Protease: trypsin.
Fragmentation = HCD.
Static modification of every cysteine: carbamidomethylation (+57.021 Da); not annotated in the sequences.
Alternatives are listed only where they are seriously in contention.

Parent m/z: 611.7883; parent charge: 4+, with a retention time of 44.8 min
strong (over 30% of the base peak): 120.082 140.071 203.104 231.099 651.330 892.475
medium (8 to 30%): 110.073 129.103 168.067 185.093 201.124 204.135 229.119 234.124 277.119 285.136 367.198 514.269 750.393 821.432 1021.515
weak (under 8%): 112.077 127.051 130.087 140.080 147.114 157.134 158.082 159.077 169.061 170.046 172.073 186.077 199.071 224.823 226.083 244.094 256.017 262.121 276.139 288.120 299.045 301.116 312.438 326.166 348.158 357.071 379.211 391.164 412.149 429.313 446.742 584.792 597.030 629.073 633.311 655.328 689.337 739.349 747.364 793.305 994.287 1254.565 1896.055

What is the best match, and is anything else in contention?
TEGNEQM[Oxidation]KVENFEAAVHFYGK 99%

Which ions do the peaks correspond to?
110.07  imm H
120.08  imm F
129.10  y(1)-H2O
130.09  y(1)-NH3
147.11  y(1)
172.07  internal-GN
201.12  internal-VE-CO
203.10  a(2)
204.14  y(2)
226.08  internal-NE-H2O
229.12  internal-VE
231.10  b(2)
234.12  internal-NF-CO
244.09  internal-NE
262.12  internal-NF
276.14  internal-M[Oxidation]K
277.12  internal-FE
285.14  internal-HF
288.12  b(3)
301.12  internal-EGN
326.17  y(5)++
348.16  internal-FEA
367.20  y(3)
379.21  internal-AAVH
391.16  internal-ENF
446.74  y(8)++
514.27  y(4)
584.79  y(10)++
633.31  y(11)-NH3++
651.33  y(5)
747.36  y(13)-NH3++
750.39  y(6)
821.43  y(7)
892.48  y(8)
1021.52  y(9)

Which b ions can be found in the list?
b2 and b3.

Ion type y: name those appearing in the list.
y1, y2, y3, y4, y5, y6, y7, y8, y9 and y10.

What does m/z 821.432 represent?
Ion y(7) is the peak at m/z 821.432: the last 7 residues (AVHFYGK), charge 1+.